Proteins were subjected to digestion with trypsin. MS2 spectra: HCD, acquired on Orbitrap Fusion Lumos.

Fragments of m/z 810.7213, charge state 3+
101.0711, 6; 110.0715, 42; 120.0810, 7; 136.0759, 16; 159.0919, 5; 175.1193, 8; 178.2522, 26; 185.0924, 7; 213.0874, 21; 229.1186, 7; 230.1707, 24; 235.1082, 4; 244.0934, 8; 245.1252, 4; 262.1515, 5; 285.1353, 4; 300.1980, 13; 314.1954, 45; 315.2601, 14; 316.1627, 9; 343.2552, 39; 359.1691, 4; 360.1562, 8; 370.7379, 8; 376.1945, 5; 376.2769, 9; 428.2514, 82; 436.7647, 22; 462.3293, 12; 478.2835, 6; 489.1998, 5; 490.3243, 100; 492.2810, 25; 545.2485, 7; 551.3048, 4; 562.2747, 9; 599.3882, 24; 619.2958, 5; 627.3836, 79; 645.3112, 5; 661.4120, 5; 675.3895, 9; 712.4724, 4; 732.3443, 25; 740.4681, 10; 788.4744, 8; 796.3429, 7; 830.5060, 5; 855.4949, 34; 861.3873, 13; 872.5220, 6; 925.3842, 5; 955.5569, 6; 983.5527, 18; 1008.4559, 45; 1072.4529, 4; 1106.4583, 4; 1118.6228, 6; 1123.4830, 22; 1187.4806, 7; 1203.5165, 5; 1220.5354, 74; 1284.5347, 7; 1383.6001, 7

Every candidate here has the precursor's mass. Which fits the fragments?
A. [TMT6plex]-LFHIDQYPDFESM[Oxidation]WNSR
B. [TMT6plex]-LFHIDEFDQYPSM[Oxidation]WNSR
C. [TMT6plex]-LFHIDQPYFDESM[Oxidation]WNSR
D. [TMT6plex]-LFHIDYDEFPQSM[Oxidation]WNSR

Option A, [TMT6plex]-LFHIDQYPDFESM[Oxidation]WNSR.

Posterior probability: 0.99
Marked peaks: 101.0711 = Q immonium; 110.0715 = H immonium; 120.0810 = F immonium; 136.0759 = Y immonium; 159.0919 = W immonium; 175.1193 = y1; 185.0924 = int PD-CO; 213.0874 = int PD; 229.1186 = int ID; 230.1707 = tag ion; 244.0934 = int DQ; 245.1252 = y2-NH3; 262.1515 = y2; 285.1353 = int FH; 314.1954 = b3²⁺; 315.2601 = a1; 343.2552 = b1; 359.1691 = y3-NH3; 360.1562 = int PDF; 370.7379 = b4²⁺; 376.1945 = y3; 428.2514 = b5²⁺; 462.3293 = a2; 489.1998 = int PDFE; 490.3243 = b2; 492.2810 = b6²⁺; 545.2485 = y4-NH3; 562.2747 = y4; 599.3882 = a3; 627.3836 = b3; 645.3112 = y5-CH4SO; 712.4724 = a4; 732.3443 = y6-CH4SO; 740.4681 = b4; 796.3429 = y6; 855.4949 = b5; 861.3873 = y7-CH4SO; 925.3842 = y7; 955.5569 = a6; 983.5527 = b6; 1008.4559 = y8-CH4SO; 1072.4529 = y8; 1123.4830 = y9-CH4SO; 1187.4806 = y9; 1220.5354 = y10-CH4SO; 1284.5347 = y10; 1383.6001 = y11-CH4SO